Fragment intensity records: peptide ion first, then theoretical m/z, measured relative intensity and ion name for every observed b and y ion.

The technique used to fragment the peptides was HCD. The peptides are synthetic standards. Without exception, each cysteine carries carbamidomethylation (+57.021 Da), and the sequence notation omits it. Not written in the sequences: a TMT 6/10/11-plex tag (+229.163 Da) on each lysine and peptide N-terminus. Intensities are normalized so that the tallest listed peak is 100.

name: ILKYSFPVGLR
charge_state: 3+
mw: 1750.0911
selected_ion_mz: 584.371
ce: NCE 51
msms:
  175.119: 100  # y1
  343.254: 77  # b1
  532.349: 55  # b5(2+)
  407.302: 44  # b3(2+)
  541.346: 38  # y5
  456.338: 33  # b2
  488.833: 30  # b4(2+)
  345.224: 15  # y3
  775.446: 15  # y7
  938.509: 14  # y8
  688.414: 12  # y6
  271.176: 11  # y5(2+)
  605.884: 9  # b6(2+)
  288.203: 8  # y2
  444.293: 7  # y4
  813.596: 4  # b3
  1063.692: 3  # b5
  648.387: 2  # y9(2+)
  704.929: 2  # y10(2+)
  976.660: 2  # b4
  1295.767: 1  # y9

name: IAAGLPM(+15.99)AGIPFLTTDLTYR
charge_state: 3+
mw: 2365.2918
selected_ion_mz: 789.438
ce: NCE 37
msms:
  655.434: 100  # b5
  1226.642: 55  # y10
  542.350: 35  # b4
  552.314: 14  # y4
  869.436: 13  # y7
  982.520: 13  # y8
  1027.581: 12  # b9
  343.254: 10  # b1
  175.119: 8  # y1
  414.291: 7  # b2
  485.328: 7  # b3
  1129.589: 7  # y9
  1140.665: 5  # b10
  768.389: 4  # y6
  338.182: 3  # y2
  667.341: 3  # y5
  439.230: 2  # y3
  613.824: 2  # y10(2+)
  899.522: 2  # b7
  970.559: 2  # b8
  1396.747: 2  # y12
  1339.726: 1  # y11

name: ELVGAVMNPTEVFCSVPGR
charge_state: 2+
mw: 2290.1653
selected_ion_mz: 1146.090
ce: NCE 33
msms:
  472.297: 100  # b2
  699.424: 93  # b5
  571.365: 92  # b3
  798.492: 88  # b6
  359.213: 87  # b1
  1248.604: 85  # y11
  1043.576: 82  # b8
  329.193: 71  # y3
  929.533: 61  # b7
  1493.688: 50  # y13
  628.387: 41  # b4
  1362.647: 40  # y12
  1720.815: 34  # y16
  822.393: 28  # y7
  921.461: 24  # y8
  675.324: 21  # y6
  1592.756: 19  # y14
  175.119: 17  # y1
  515.294: 16  # y5
  1370.719: 13  # b11
  1469.787: 13  # b12